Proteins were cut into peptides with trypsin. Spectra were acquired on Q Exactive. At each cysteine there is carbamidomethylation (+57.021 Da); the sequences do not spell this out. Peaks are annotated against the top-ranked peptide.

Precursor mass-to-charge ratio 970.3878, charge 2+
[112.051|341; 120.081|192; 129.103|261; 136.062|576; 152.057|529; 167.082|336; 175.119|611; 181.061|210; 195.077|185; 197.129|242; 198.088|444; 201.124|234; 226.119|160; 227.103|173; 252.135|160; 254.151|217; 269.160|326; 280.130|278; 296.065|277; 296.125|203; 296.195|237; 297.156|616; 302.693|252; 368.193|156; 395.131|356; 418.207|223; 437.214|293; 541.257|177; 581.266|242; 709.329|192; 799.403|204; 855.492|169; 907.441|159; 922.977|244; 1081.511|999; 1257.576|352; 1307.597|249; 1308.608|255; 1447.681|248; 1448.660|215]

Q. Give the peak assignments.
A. 175.119 = y1, 418.207 = y4, 581.266 = y5, 709.329 = y6, 1081.511 = y9, 541.257 = y9++, 1307.597 = y11, 296.065 = b2, 395.131 = b3, 1447.681 = y13-H3PO4, 198.088 = b2-H3PO4, 297.156 = b3-H3PO4, 368.193 = b4-H3PO4, 227.103 = int. PE, 120.081 = imm F, 1308.608 = y11 isotope

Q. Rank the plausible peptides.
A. S[Phospho]QVAS[Phospho]PEPFQQYGGER
Reliability: confident